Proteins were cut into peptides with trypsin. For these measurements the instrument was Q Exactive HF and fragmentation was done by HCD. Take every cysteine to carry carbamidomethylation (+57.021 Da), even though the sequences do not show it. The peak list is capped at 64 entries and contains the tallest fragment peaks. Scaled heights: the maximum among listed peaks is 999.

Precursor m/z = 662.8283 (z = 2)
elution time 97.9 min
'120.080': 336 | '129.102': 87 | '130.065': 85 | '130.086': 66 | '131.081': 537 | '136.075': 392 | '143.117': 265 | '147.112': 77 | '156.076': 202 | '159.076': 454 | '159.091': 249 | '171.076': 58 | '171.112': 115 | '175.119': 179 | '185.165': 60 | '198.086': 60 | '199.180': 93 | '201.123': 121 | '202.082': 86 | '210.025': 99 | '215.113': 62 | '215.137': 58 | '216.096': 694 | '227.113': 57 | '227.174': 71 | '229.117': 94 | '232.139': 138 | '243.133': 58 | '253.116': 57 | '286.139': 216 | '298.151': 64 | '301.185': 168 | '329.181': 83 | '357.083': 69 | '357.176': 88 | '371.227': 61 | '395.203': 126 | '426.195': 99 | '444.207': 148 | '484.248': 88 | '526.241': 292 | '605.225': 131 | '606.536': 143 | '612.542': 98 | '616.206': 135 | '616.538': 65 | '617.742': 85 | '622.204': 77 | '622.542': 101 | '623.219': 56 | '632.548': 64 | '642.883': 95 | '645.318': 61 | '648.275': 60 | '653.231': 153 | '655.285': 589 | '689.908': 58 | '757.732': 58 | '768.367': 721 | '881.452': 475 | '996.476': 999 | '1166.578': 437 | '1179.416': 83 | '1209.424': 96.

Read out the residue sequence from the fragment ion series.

The precursor is at m/z 662.8283, its charge is 2+, and its neutral mass is 1323.642 Da.

Stepping through the y ions from the C-terminus, beginning from water plus a proton (19.018):
y1 175.119: +156.101 = R
y2 232.139: +57.020 = G
y3 395.203: +163.064 = Y
y4 526.241: +131.038 = M
y5 655.285: +129.044 = E
y6 768.367: +113.082 = L/I
y7 881.452: +113.085 = L/I
y8 996.476: +115.024 = D
y10 1166.578: +170.102 = a gap that may be A + V, or G + L/I (this step gives no order)
Interval from the last y ion to the full peptide (MH+): 158.07 = a gap that may be A + S, or G + T (this step gives no order)

Beginning at a proton (1.007), read the b ions from the N-terminus:
b2 159.076: +158.069 = a gap that may be A + S, or G + T (this step gives no order)
b3 216.096: +57.020 = G
b4 329.181: +113.085 = L/I
b5 444.207: +115.026 = D

That gives [gap 158.069]GLDLLEMYGR; these steps do not settle the rest. Mass does not tell L from I, so L stands for either.

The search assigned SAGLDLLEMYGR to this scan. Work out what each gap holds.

- SA: calculated 158.069, observed 158.069
Peptide mass: 1323.649 Da (calculated).

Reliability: firm
Fragment ions: 131.081 (a2); 136.075 (imm. Y); 143.117 (int. GL-CO); 159.076 (b2); 171.112 (int. GL); 175.119 (y1); 198.086 (b3-H2O); 199.180 (int. LL-CO); 201.123 (int. LD-CO); 215.113 (y2-NH3); 215.137 (int. LE-CO); 216.096 (b3); 227.174 (int. LL); 229.117 (int. LD); 232.139 (y2); 243.133 (int. LE); 286.139 (int. GLD); 301.185 (a4); 329.181 (b4); 357.176 (int. AGLD); 395.203 (y3); 426.195 (b5-H2O); 444.207 (b5); 526.241 (y4); 655.285 (y5); 768.367 (y6); 881.452 (y7); 996.476 (y8); 1166.578 (y10)